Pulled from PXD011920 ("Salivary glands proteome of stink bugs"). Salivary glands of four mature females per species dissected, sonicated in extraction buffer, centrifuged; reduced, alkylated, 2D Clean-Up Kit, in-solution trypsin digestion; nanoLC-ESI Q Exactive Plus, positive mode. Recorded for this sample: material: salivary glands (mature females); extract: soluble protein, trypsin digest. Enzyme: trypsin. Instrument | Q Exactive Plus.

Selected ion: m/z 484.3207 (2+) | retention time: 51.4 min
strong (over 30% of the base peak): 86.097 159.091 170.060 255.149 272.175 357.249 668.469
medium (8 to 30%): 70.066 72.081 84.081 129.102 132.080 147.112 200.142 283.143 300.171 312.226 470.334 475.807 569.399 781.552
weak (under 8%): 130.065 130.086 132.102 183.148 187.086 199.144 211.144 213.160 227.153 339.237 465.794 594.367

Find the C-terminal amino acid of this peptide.
Lysine (K).

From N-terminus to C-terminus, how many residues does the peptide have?
It has 8 residues.

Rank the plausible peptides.
WLVVLPLK (confident)

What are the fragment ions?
{"357.249": "y3", "272.175": "a2", "668.469": "y6", "159.091": "immonium W", "86.097": "immonium L/I", "300.171": "b2", "147.112": "y1", "470.334": "y4", "781.552": "y7", "569.399": "y5", "70.066": "immonium P", "475.807": "prec-NH3++", "129.102": "y1-H2O", "84.081": "immonium K-NH3", "312.226": "internal LVV", "72.081": "immonium V", "211.144": "internal LP", "183.148": "internal LP-CO", "130.086": "y1-NH3", "199.144": "internal VV", "339.237": "y3-H2O", "213.160": "internal LV"}